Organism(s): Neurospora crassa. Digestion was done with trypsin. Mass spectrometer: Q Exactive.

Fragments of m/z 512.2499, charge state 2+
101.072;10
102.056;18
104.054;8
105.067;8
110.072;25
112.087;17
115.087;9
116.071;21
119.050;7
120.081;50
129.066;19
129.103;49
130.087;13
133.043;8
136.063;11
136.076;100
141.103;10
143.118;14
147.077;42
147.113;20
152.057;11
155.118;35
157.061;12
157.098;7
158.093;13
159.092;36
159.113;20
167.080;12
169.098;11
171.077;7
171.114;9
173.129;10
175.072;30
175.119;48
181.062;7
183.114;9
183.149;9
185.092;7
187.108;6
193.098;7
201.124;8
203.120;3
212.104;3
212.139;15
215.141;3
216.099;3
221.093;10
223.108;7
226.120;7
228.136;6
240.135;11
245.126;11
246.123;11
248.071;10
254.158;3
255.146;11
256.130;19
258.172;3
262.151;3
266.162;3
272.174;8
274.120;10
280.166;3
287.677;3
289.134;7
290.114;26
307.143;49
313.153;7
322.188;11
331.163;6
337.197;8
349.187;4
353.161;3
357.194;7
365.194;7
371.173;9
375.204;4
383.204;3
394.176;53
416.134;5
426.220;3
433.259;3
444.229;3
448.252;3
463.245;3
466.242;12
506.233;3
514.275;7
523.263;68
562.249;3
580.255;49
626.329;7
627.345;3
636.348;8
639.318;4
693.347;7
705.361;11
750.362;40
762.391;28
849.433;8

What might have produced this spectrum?
SSVGIWSC(+57.02)K
Confidence in the match: secure

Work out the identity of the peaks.
y1-H2O 129.10 | y1-NH3 130.09 | imm(C(cam)) 133.04 | a2 147.08 | y1 147.11 | b2-H2O 157.06 | imm(W) 159.09 | b2 175.07 | b3-H2O 256.13 | y2-H2O 289.13 | y2-NH3 290.11 | y2 307.14 | b4-H2O 313.15 | b4 331.16 | int GIW 357.19 | y3 394.18 | y4-H2O 562.25 | y4 580.26 | y5 693.35 | y6 750.36 | y7 849.43

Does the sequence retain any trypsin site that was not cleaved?
No.

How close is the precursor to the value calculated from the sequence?
The theoretical value, m/z 512.2500, yields a relative error of -0.3 ppm.

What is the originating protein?
60S ribosomal protein L43 (NCU07562, Q7S1Z1), residues 50 to 58.

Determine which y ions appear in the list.
y1, y2, y3, y4, y5, y6 and y7.